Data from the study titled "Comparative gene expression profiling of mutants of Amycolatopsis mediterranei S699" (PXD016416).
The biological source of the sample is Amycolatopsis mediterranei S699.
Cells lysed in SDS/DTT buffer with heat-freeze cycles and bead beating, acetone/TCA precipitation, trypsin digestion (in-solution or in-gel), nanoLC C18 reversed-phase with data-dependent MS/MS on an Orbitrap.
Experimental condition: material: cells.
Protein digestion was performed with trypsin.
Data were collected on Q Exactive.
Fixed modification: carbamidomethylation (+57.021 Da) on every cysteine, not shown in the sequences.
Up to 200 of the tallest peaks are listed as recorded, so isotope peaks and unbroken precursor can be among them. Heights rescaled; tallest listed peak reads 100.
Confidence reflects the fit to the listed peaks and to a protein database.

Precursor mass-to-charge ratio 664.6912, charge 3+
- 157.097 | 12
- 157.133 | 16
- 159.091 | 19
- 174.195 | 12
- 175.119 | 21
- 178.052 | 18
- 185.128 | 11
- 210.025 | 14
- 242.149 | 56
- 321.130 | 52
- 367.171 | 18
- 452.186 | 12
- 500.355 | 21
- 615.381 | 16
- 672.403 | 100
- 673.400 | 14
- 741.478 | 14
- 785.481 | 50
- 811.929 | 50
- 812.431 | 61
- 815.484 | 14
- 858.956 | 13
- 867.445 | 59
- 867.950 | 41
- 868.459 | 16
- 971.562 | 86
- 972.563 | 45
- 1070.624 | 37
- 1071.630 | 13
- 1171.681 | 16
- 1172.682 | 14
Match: GALQGEGAHTVWIGDVLIR
Assignment confidence: firm, 99%
Other candidates: none found
Mods: none; Theoretical neutral mass: 1991.0589 Da; Error: -3.6 ppm; Matched intensity: 83%; Bond coverage: 10 of 18; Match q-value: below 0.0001; Source protein: Fe-S cluster assembly protein SufD (RAM_14385, A0A9R0NVL4); Position in protein: 268-286; Order taken from the database: G1-L3, G5-H9, V16-I18
Matched peaks: 157.133 internal AL-CO, 159.091 immonium W, 175.119 y1, 185.128 internal AL, 242.149 b3, 367.171 internal GAHT, 500.355 y4, 615.381 y5, 672.403 y6, 673.400 y6 iso1, 785.481 y7, 811.929 y15²⁺, 812.431 y15²⁺ iso1, 867.445 y16-NH3²⁺, 867.950 y16-NH3²⁺ iso1, 868.459 y16-NH3²⁺ iso2, 971.562 y8, 972.563 y8 iso1, 1070.624 y9, 1071.630 y9 iso1, 1171.681 y10, 1172.682 y10 iso1